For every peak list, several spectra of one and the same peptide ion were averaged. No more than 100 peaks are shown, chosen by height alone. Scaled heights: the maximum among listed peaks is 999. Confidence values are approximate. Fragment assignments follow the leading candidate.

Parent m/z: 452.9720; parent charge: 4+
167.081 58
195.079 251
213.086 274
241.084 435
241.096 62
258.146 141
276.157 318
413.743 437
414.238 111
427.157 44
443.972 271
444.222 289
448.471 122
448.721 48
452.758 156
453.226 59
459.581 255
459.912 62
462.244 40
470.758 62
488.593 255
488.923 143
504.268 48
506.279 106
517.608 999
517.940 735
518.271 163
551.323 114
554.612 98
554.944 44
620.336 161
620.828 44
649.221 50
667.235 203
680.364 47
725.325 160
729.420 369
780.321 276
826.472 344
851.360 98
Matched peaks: 276.157 -> y2 +EK | 504.268 -> y4 +VE | 729.420 -> y6 +PK | 826.472 -> y7 +P | 413.743 -> y7^2 | 470.758 -> y8^2 +N | 506.279 -> y9^2 +A | 620.336 -> y11^2 +DL | 459.581 -> y12^3 +H | 488.593 -> y13^3 +S | 517.608 -> y14^3 +S | 258.146 -> y2-H2O | 462.244 -> y8-NH3^2 | 241.084 -> b2-H2O | 667.235 -> b6-H2O | 780.321 -> b7-H2O | 851.360 -> b8-H2O | 448.471 -> parent-H2O^4 | 448.721 -> parent-NH3^4 | 427.157 -> int(SSHD) | 551.323 -> int(PPKVE) | 680.364 -> int(PPKVEE) | 414.238 -> y7^2 isotope | 459.912 -> y12^3 isotope | 488.923 -> y13^3 isotope | 517.940 -> y14^3 isotope | 518.271 -> y14^3 2nd isotope | 620.828 -> y11^2 isotope
Best candidate: EESSHDLANPPKVEEK
Estimated probability: 0.99
Not ruled out: none close
Formula: C76H121N21O30 | Calculated monoisotopic mass: 1807.8588 Da | Order not fixed by the main ion series: D6-L7, P11-K12, V13-E14, E15-K16

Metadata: The sample was prepared from Zea mays. Peptide fragmentation: CID.